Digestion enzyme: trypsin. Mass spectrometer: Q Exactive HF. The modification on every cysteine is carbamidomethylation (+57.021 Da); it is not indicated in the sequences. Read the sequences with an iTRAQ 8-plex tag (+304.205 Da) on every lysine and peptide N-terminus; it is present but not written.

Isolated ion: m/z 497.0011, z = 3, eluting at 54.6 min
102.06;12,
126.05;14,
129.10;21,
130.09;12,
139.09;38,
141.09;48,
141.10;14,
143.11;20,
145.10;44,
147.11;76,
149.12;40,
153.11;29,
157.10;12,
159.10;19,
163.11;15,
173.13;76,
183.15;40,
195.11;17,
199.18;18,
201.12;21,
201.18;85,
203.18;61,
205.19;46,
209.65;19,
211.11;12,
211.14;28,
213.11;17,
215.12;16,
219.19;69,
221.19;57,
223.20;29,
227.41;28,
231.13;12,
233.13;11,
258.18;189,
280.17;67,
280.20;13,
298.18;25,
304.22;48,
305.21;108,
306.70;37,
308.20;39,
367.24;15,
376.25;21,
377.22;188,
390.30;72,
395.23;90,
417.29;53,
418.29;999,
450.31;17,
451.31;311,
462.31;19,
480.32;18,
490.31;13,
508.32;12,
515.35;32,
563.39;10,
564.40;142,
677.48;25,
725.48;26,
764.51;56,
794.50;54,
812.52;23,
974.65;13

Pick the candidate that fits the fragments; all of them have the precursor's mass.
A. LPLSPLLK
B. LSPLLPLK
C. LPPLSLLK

C, peptide LPPLSLLK.

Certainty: secure, 99%
Ion assignments: {"b1": 418.29, "y1": 451.31, "y2": 564.40, "whole tag": 305.21, "int LS-CO": 173.13, "a1": 390.30, "y4": 764.51, "b5-H2O": 794.50, "int PL-CO": 183.15, "b2": 515.35, "int PL": 211.14, "b4": 725.48, "y3": 677.48, "b5": 812.52, "int LS": 201.12, "int PP": 195.11, "y6": 974.65}